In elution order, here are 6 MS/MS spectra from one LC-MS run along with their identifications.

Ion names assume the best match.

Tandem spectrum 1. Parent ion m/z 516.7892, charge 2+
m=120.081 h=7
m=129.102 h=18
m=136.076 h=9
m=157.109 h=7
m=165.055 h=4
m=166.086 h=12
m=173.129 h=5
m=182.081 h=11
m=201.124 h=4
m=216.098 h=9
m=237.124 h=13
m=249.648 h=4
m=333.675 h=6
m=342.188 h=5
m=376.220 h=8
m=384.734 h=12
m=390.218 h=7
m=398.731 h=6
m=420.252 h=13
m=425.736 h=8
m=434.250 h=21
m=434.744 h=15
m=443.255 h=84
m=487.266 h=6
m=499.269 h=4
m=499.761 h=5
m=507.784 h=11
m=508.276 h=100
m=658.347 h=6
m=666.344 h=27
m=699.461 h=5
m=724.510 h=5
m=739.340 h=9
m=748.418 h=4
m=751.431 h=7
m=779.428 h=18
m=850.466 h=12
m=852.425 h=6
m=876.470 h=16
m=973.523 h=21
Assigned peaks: y1 +F at 166.086, y2 +A at 237.124, y7 at 748.418, y8 +Q at 876.470, b3 +RQG at 342.188, b4++ +R at 249.648, b7++ +GQI at 398.731, b8++ +A at 434.250, b6-NH3 at 666.344, b6-NH3++ at 333.675, b7-NH3 at 779.428, b7-NH3++ at 390.218, b8-NH3 at 850.466, b8-NH3++ at 425.736, precursor-H2O++ at 507.784, precursor-NH3++ at 508.276, imm F at 120.081
Rank 1: RQGRGQIAF (99%)
Explained intensity: 50%; Protein match: Programmed cell death protein 6 (PDCD6, O75340)

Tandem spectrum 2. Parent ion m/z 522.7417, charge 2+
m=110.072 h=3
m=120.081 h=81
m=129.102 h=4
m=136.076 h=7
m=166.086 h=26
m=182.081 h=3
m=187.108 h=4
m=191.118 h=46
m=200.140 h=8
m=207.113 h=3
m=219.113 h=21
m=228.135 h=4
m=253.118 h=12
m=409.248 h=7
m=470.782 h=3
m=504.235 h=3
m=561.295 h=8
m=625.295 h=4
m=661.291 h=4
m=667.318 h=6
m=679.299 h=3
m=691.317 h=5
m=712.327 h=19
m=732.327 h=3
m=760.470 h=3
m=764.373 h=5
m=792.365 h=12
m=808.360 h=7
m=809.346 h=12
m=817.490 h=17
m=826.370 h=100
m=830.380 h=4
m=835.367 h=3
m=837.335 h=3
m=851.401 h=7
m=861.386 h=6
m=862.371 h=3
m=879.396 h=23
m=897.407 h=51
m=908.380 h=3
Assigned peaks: y1 +F at 166.086, y2 +S at 253.118, y5 +RDT at 625.295, y6 +S at 712.327, y7 +N at 826.370, y8 +A at 897.407, b2 +FA at 219.113, b6 at 691.317, b7 +T at 792.365, b8 +S at 879.396, y7-H2O at 808.360, y7-NH3 at 809.346, b8-H2O at 861.386, b8-NH3 at 862.371, a2 at 191.118, a7 at 764.373, a8 at 851.401, imm F at 120.081
Rank 1: FANSRDTSF (99%)
Explained intensity: 81%; Protein match: Fatty acid synthase (FASN, P49327)

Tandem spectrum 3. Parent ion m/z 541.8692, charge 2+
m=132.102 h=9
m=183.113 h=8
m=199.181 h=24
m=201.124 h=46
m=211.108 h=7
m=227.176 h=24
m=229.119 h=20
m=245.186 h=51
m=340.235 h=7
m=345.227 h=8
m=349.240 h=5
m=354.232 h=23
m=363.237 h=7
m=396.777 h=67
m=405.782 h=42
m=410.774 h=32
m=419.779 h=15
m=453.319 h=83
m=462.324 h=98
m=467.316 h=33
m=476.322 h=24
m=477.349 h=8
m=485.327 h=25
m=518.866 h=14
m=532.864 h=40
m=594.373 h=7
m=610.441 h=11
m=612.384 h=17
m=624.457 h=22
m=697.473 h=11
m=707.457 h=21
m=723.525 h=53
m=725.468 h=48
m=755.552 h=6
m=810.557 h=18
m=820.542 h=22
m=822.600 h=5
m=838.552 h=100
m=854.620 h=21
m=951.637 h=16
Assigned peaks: y1 +L at 132.102, y2 +L at 245.186, y6 at 755.552, y7 +V at 854.620, y8++ +V at 477.349, b2 +EV at 229.119, b5 +VRK at 612.384, b6 +I at 725.468, b6++ at 363.237, b7 +L at 838.552, b7++ at 419.779, b8 +L at 951.637, b8++ at 476.322, y2-H2O at 227.176, b2-H2O at 211.108, b5-H2O at 594.373, b6-H2O at 707.457, b6-H2O++ at 354.232, b7-H2O at 820.542, b7-H2O++ at 410.774, b8-H2O++ at 467.316, a2 at 201.124, a6 at 697.473, a7 at 810.557, precursor-H2O++ at 532.864
Rank 1: EVVRKILLL (99%)
Explained intensity: 57%; Protein match: Unconventional myosin-IXb (MYO9B, Q13459)

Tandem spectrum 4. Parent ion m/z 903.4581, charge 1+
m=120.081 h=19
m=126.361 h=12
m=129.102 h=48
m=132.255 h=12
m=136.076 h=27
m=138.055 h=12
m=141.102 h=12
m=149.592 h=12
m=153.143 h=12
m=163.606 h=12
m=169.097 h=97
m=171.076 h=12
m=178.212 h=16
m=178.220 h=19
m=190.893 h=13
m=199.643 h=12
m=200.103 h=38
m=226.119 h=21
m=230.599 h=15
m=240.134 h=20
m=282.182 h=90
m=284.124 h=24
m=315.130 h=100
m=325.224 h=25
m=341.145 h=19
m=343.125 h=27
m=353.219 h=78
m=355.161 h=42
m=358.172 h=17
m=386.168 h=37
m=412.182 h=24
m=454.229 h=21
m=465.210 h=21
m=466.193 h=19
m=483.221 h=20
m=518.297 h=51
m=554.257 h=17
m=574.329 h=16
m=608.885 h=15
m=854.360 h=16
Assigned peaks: y5 at 518.297, b2 +AQ at 200.103, b3 +D at 315.130, b4 +A at 386.168, b5 +P at 483.221, b6 +A at 554.257, b5-H2O at 465.210, b5-NH3 at 466.193, a4 at 358.172, internal APA at 240.134, internal PAI at 282.182, internal DAP at 284.124, internal APAI at 353.219, internal DAPA at 355.161, internal QDAP at 412.182, imm F at 120.081
Rank 1: AQDAPAIAF (99%)
Explained intensity: 55%; Protein match: Dipeptidyl peptidase 2 (DPP7, Q9UHL4)

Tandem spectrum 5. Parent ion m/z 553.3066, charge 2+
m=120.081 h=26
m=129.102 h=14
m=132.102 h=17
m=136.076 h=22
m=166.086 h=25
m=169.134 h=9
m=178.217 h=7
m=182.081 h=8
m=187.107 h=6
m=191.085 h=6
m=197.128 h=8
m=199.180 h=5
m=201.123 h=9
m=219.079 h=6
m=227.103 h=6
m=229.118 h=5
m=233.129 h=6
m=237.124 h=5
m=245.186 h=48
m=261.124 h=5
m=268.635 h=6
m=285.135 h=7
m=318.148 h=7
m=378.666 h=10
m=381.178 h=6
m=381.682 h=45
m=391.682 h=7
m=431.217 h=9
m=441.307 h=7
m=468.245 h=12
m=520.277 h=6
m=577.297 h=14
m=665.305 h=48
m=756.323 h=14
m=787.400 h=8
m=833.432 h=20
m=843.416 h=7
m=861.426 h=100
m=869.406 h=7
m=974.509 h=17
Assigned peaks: y1 +L at 132.102, y2 +L at 245.186, y4 +PV at 441.307, b2 +FH at 285.135, b5++ +GPP at 268.635, b6 +E at 665.305, b7++ +P at 381.682, b8 +V at 861.426, b8++ at 431.217, b9 +L at 974.509, b8-H2O at 843.416, a8 at 833.432, internal PV-CO at 169.134, internal PV at 197.128, internal PE at 227.103, internal GPPE at 381.178, internal PPEPV at 520.277, imm F at 120.081
Rank 1: FHGPPEPVLL (99%)
Explained intensity: 65%; Protein match: Protein transport protein Sec23B (SEC23B, Q15437)

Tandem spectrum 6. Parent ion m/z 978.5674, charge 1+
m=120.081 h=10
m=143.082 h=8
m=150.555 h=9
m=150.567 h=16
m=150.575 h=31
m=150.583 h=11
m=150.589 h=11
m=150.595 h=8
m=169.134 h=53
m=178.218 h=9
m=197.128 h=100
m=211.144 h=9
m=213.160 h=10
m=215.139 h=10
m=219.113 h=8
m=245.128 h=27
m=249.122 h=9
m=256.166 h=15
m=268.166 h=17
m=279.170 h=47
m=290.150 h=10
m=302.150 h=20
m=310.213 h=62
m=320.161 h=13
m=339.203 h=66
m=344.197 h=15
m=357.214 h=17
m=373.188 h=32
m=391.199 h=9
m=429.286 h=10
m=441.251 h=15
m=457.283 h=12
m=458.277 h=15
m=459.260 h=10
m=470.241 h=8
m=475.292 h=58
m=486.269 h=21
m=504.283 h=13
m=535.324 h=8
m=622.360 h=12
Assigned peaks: y2 +LF at 279.170, y4 +PV at 475.292, y5 +F at 622.360, b2 +AA at 143.082, b3 +L at 256.166, b4 +T at 357.214, b5 +F at 504.283, y4-H2O at 457.283, b4-H2O at 339.203, b5-H2O at 486.269, internal PVL at 310.213, internal FPV at 344.197, internal LTFP at 459.260, imm F at 120.081
Rank 1: AALTFPVLF (99%)
Explained intensity: 43%; Protein match: CTD small phosphatase-like protein 2 (CTDSPL2, Q05D32)

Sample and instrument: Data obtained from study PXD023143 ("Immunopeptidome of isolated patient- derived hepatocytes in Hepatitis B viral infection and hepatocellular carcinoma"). Species of origin: Homo sapiens. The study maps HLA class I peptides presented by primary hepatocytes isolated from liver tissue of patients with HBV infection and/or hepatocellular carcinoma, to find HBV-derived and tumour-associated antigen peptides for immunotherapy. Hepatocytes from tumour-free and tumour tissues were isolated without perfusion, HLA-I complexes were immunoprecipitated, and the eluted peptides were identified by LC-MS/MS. Sample conditions: extract: HLA-I bound peptides (immunoprecipitation). No digest: the peptides were measured without adding a protease. Instrument and fragmentation method: Orbitrap Fusion Lumos, HCD.